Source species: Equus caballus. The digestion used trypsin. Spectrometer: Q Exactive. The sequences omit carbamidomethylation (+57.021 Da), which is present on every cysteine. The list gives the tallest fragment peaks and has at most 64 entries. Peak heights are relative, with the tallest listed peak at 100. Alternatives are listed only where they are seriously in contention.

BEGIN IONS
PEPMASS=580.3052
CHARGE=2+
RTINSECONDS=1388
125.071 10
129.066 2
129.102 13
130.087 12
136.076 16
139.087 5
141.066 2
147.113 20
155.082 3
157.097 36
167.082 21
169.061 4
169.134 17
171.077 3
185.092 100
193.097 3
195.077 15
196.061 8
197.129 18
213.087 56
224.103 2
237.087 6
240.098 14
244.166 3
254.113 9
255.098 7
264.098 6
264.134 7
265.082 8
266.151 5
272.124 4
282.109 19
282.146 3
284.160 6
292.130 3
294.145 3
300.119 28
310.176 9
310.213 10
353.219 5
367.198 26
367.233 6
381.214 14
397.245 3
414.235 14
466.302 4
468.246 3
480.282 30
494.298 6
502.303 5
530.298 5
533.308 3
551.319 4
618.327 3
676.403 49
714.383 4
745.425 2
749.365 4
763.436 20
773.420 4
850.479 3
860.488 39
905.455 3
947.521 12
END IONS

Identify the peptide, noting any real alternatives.
DPSPSPVLGYK
Estimated confidence: very strong

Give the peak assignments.
147.113 is y1+, 310.176 is y2+, 367.198 is y3+, 480.282 is y4+, 676.403 is y6+, 763.436 is y7+, 860.488 is y8+, 947.521 is y9+, 213.087 is b2+, 300.119 is b3+, 129.102 is y1-H2O+, 130.087 is y1-NH3+, 745.425 is y7-H2O+, 195.077 is b2-H2O+, 282.109 is b3-H2O+, 185.092 is a2+, 272.124 is a3+, 169.134 is internal PV-CO, 197.129 is internal PV, 264.134 is internal PSP-H2O, 266.151 is internal SPV-H2O, 282.146 is internal PSP, 284.160 is internal SPV, 310.213 is internal PVL, 367.233 is internal PVLG, 381.214 is internal PSPV, 397.245 is internal SPVL, 494.298 is internal PSPVL, 530.298 is internal PVLGY, 551.319 is internal PSPVLG, 136.076 is imm. Y

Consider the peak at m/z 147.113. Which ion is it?
Ion y1+ is the peak at m/z 147.113: the last residue (K), charge 1+.

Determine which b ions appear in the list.
b2 and b3.